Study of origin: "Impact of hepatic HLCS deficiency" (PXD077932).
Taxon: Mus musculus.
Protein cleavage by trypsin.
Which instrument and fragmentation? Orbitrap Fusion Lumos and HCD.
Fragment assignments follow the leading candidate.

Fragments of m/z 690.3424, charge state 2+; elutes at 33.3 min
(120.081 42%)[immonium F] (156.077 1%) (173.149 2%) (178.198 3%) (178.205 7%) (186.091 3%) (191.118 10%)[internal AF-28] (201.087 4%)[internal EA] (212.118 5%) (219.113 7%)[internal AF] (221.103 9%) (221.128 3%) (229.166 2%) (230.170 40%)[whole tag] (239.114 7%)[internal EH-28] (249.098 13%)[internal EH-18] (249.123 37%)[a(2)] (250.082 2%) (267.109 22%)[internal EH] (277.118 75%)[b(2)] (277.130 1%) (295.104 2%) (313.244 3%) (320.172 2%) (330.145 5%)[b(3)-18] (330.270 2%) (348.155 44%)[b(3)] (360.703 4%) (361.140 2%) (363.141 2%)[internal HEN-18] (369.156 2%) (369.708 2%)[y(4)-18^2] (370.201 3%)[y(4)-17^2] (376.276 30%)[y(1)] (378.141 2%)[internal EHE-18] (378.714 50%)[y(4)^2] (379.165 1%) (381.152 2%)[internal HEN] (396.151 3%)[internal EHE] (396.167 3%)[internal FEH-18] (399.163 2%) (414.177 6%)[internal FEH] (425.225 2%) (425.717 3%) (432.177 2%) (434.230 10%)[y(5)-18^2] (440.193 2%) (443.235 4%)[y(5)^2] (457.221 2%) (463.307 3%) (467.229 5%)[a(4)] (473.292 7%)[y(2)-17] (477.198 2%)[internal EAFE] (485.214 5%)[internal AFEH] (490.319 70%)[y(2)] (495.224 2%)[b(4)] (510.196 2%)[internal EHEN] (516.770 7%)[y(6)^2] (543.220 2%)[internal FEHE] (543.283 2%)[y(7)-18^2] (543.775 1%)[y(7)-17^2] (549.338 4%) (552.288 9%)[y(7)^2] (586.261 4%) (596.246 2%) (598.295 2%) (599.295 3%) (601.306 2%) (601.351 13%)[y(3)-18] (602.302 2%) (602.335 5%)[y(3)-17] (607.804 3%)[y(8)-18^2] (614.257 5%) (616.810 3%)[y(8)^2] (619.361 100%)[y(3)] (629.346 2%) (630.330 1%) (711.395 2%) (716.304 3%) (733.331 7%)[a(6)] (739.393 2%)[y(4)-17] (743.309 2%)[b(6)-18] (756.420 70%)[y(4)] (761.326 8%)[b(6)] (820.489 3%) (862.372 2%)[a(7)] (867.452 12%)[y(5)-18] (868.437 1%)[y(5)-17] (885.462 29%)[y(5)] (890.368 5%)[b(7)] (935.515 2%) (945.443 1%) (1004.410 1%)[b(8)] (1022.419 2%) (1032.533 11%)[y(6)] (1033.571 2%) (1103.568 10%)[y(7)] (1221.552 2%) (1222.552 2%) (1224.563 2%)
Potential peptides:
1. FEAFEHENK(tmt) | 99%
PTMs: a TMT 6/10/11-plex tag on K9
Formula: C60[13C]4H91N14[15N]O19
Calculated monoisotopic mass: 1378.6720 Da
Mass error: -1.3 ppm
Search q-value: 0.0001
From protein: Vacuolar protein sorting-associated protein 29 (Vps29, Q9QZ88)
Order taken from the database: none